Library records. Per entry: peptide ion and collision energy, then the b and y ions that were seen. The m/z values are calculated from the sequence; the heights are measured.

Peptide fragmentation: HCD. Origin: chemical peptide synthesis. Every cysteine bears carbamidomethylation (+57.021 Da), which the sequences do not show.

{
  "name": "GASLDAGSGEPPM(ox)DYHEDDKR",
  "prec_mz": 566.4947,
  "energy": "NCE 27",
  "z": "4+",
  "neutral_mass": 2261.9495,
  "mz": [129.066, 175.119, 216.098, 303.214, 329.182, 400.188, 418.241, 441.187, 444.209, 473.538, 481.720, 515.246, 533.268, 539.233, 564.570, 572.267, 583.578, 607.257, 612.751, 645.599, 659.299, 661.278, 683.294, 709.804, 712.304, 716.321, 774.325, 799.369, 802.836, 845.364, 846.352, 865.852, 874.863, 910.381, 942.416, 962.433, 967.895, 1077.460],
  "intensity": [7, 2, 5, 15, 2, 1, 2, 2, 4, 66, 4, 2, 1, 1, 1, 2, 1, 1, 2, 1, 1, 21, 1, 100, 1, 3, 2, 1, 6, 4, 5, 2, 6, 2, 1, 1, 3, 1],
  "ion": ["b2", "y1", "b3", "y2", "b4", "y6++", "y3", "y10+++", "b5", "y11+++", "y7++", "b6", "y4", "y8++", "y14+++", "b7", "y15+++", "y16+++", "y9++", "y17+++", "b8", "y10++", "y18+++", "y11++", "y19+++", "b9", "y12++", "y6", "y13++", "b10", "y14++", "b17++", "y15++", "y16++", "b11", "y7", "y17++", "y8"]
}

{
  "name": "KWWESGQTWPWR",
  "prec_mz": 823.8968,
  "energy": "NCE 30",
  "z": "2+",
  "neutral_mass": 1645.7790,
  "mz": [175.119, 315.182, 361.198, 458.251, 501.261, 630.303, 644.330, 666.810, 717.336, 745.378, 759.849, 774.357, 873.437, 902.416, 930.458, 1003.463, 1017.490, 1146.533, 1189.542, 1332.612, 1472.675, 1518.691],
  "intensity": [14, 21, 5, 61, 16, 7, 17, 3, 4, 15, 5, 1, 7, 4, 24, 5, 56, 58, 9, 100, 1, 28],
  "ion": ["y1", "b2", "y2", "y3", "b3", "b4", "y4", "y10++", "b5", "y5", "y11++", "b6", "y6", "b7", "y7", "b8", "y8", "y9", "b9", "y10", "b11", "y11"]
}

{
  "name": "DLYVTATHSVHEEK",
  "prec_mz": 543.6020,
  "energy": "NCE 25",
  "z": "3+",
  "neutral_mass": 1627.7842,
  "mz": [147.113, 229.118, 271.632, 276.155, 364.682, 392.182, 405.198, 433.212, 483.736, 491.250, 519.254, 542.257, 544.275, 569.778, 592.298, 619.312, 641.325, 677.325, 700.844, 728.357, 741.847, 757.386, 865.416, 966.464, 1037.501, 1138.549],
  "intensity": [1, 17, 1, 2, 1, 8, 1, 1, 2, 1, 5, 2, 1, 37, 1, 50, 1, 1, 100, 3, 1, 1, 2, 2, 1, 2],
  "ion": ["y1", "b2", "y4++", "y2", "y6++", "b3", "y3", "y7++", "y8++", "b4", "y9++", "y4", "b10++", "y10++", "b5", "y11++", "y5", "b12++", "y12++", "y6", "b13++", "y13++", "y7", "y8", "y9", "y10"]
}

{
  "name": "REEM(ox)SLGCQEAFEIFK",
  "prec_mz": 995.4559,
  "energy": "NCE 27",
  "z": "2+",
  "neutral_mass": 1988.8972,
  "mz": [147.113, 286.151, 294.181, 407.265, 415.194, 536.308, 562.229, 618.753, 649.261, 654.271, 683.376, 727.806, 754.413, 762.345, 792.327, 848.869, 883.456, 979.397, 1107.456, 1228.567, 1236.498, 1307.536, 1454.604, 1583.646, 1696.731, 1843.799],
  "intensity": [28, 7, 100, 47, 18, 30, 8, 25, 13, 46, 14, 28, 23, 28, 53, 19, 6, 11, 14, 10, 23, 42, 20, 54, 52, 13],
  "ion": ["y1", "b2", "y2", "y3", "b3", "y4", "b4", "b10++", "b5", "b11++", "y5", "b12++", "y6", "b6", "b13++", "b14++", "y7", "b8", "b9", "y10", "b10", "b11", "b12", "b13", "b14", "b15"]
}

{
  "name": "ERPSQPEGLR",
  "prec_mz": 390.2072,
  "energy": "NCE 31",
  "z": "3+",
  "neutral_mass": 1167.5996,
  "mz": [175.119, 286.164, 288.203, 299.651, 345.224, 348.177, 383.204, 442.235, 470.236, 474.267, 571.320, 598.294],
  "intensity": [25, 36, 3, 2, 64, 1, 1, 7, 22, 42, 100, 27],
  "ion": ["y1", "y5++", "y2", "b5++", "y3", "b6++", "b3", "y8++", "b4", "y4", "y5", "b5"]
}

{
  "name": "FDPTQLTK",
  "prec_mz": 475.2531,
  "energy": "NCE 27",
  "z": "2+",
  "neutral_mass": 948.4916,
  "mz": [147.113, 248.160, 263.103, 295.679, 344.205, 360.155, 361.245, 401.719, 461.203, 489.303, 589.262, 590.351, 687.404, 702.346, 802.430],
  "intensity": [3, 2, 30, 1, 100, 1, 2, 2, 1, 3, 1, 7, 69, 1, 7],
  "ion": ["y1", "y2", "b2", "y5++", "y6++", "b3", "y3", "y7++", "b4", "y4", "b5", "y5", "y6", "b6", "y7"]
}